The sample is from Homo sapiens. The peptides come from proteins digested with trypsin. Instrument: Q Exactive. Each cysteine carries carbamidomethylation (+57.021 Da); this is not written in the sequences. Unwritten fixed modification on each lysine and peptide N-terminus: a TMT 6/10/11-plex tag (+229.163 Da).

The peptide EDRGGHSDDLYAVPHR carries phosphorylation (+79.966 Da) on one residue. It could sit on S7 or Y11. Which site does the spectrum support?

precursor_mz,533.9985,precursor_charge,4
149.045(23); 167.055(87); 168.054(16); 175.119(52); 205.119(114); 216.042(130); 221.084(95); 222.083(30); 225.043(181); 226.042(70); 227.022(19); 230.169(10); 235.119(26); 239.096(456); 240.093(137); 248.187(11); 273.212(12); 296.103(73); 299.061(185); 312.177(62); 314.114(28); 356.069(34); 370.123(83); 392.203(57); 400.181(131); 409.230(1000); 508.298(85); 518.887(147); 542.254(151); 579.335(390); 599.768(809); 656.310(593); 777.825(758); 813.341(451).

Looking at b8^2 at 542.254, b9^2 at 599.768 and b10^2 at 656.310, the match is with Y11, not with S7. The modification is on Y11: EDRGGHSDDLY[Phospho]AVPHR.

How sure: 99%
Peak identities: 175.119 [y1]; 205.119 [y3^2]; 216.042 [immonium Y(ph)]; 230.169 [whole tag]; 235.119 [PH internal]; 312.177 [y2]; 392.203 [y3-NH3]; 400.181 [b9^3]; 409.230 [y3]; 508.298 [y4]; 518.887 [b11^3]; 542.254 [b8^2]; 579.335 [y5]; 599.768 [b9^2]; 656.310 [b10^2]; 777.825 [b11^2]; 813.341 [b12^2]